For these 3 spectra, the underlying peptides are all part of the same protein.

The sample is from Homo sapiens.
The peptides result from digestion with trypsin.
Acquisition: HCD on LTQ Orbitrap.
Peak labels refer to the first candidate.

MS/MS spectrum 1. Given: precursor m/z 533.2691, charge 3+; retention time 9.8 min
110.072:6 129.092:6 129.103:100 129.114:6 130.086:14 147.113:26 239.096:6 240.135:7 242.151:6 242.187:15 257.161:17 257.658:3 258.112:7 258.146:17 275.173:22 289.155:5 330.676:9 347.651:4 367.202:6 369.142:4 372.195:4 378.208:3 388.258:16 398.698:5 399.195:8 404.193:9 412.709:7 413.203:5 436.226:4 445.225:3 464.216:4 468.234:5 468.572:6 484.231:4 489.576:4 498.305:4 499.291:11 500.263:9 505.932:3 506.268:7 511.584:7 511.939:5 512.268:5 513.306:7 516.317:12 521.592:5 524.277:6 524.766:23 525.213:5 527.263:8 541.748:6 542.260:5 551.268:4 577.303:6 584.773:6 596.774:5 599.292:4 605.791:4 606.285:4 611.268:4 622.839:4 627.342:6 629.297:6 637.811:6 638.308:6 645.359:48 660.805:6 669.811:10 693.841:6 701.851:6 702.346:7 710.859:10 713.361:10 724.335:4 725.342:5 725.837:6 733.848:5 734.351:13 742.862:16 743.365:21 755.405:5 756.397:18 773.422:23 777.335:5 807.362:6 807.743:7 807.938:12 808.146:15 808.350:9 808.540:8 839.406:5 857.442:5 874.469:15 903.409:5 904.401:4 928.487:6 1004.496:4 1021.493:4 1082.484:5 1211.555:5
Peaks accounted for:
y1	147.113
y2	275.173
y3	388.258
y4	516.317
y5	645.359
y6	773.422
y7	874.469
y8	1021.493
y9 2+	584.773
y12 2+	742.862
b2	242.187
b5	577.303
b5 2+	289.155
b6	724.335
b7 2+	413.203
b9	1082.484
b9 2+	541.748
y1-H2O	129.103
y1-NH3	130.086
y2-H2O	257.161
y2-NH3	258.146
y4-H2O	498.305
y4-NH3	499.291
y5-H2O	627.342
y6-H2O	755.405
y6-NH3	756.397
y6-H2O 2+	378.208
y7-NH3	857.442
y11-H2O 2+	669.811
y12-CH4SO 2+	710.859
y12-H2O 2+	733.848
y12-NH3 2+	734.351
b5-CH4SO	513.306
b7-NH3	808.350
b7-H2O 2+	404.193
b10-H2O 2+	596.774
parent-CH4SO 3+	511.939
parent-H2O 3+	527.263
int. QI	242.151
int. QE	258.112
int. KSTM[Oxidation]	464.216
y12 2+ 13C	743.365
What it could be:
  IKSTM[Oxidation]M[Oxidation]TQEQIQK (near certain)

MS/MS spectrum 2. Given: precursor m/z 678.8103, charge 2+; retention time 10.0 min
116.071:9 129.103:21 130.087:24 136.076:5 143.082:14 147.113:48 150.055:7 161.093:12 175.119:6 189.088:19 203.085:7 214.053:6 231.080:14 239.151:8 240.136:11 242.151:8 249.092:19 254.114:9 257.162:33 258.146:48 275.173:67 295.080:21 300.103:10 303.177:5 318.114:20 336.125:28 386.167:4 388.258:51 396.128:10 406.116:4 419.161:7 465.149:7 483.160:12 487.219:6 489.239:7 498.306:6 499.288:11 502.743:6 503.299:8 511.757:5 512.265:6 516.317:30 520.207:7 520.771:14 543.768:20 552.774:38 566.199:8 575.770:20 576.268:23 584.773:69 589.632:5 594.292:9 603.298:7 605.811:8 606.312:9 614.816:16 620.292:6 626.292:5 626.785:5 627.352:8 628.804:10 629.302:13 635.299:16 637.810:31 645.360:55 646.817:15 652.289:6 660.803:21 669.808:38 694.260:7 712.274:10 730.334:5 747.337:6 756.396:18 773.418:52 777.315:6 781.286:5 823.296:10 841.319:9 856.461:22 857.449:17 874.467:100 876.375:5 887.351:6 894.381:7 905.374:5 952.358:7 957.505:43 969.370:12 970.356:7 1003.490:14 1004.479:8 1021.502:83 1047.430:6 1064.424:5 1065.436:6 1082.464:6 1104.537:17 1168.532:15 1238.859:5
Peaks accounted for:
y1	147.113
y2	275.173
y3	388.258
y4	516.317
y5	645.360
y6	773.418
y7	874.467
y8	1021.502
y9	1168.532
y9 2+	584.773
y10 2+	635.299
b2	189.088
b3	336.125
b4	483.160
b6	712.274
b7	841.319
b8	969.370
b9	1082.464
y1-H2O	129.103
y1-NH3	130.087
y2-H2O	257.162
y2-NH3	258.146
y4-H2O	498.306
y4-NH3	499.288
y5-H2O	627.352
y6-NH3	756.396
y7-H2O	856.461
y7-NH3	857.449
y8-CH4SO	957.505
y8-H2O	1003.490
y8-NH3	1004.479
y8-NH3 2+	502.743
y9-CH4SO	1104.537
y9-CH4SO 2+	552.774
y9-H2O 2+	575.770
y10-CH4SO 2+	603.298
y10-H2O 2+	626.292
y10-NH3 2+	626.785
b3-H2O	318.114
b4-CH4SO	419.161
b4-H2O	465.149
b5-CH4SO	520.207
b5-H2O	566.199
b6-H2O	694.260
b7-CH4SO	777.315
b7-H2O	823.296
b8-CH4SO	905.374
b9-NH3	1065.436
a2	161.093
parent-CH4SO 2+	646.817
parent-H2O 2+	669.808
int. TM[Oxidation]-H2O	231.080
int. QI	242.151
int. TM[Oxidation]	249.092
int. M[Oxidation]M[Oxidation]	295.080
int. QEQ	386.167
int. TM[Oxidation]M[Oxidation]	396.128
int. TQEQ	487.219
y9-H2O 2+ 13C	576.268
What it could be:
  STM[Oxidation]M[Oxidation]TQEQIQK (near certain)

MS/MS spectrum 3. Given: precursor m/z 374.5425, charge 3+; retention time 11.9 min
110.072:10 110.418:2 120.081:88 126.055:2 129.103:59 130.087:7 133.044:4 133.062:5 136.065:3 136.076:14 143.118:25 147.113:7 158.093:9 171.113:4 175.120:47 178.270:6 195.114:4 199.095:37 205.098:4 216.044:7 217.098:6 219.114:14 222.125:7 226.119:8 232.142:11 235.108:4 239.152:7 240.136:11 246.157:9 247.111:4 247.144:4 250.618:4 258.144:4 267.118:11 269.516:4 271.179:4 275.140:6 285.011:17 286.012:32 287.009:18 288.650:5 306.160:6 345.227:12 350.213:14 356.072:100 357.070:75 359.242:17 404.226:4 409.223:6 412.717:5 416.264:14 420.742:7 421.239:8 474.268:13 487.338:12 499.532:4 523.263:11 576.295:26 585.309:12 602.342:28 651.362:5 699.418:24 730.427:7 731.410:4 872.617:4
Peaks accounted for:
y1	175.120
y2	246.157
y3	359.242
y4	487.338
y6	699.418
y6 2+	350.213
y1-NH3	158.093
b2-NH3	275.140
immonium Y	136.076
What it could be:
  KYMPDKLAR (near certain)

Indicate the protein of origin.
Unconventional myosin-VI (MYO6, Q9UM54).

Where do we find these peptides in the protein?
KYMPDKLAR (720-728), IKSTMMTQEQIQK (885-897), STMMTQEQIQK (887-897).

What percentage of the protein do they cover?
The sequence coverage is 22 of 1294 residues, equal to 2%.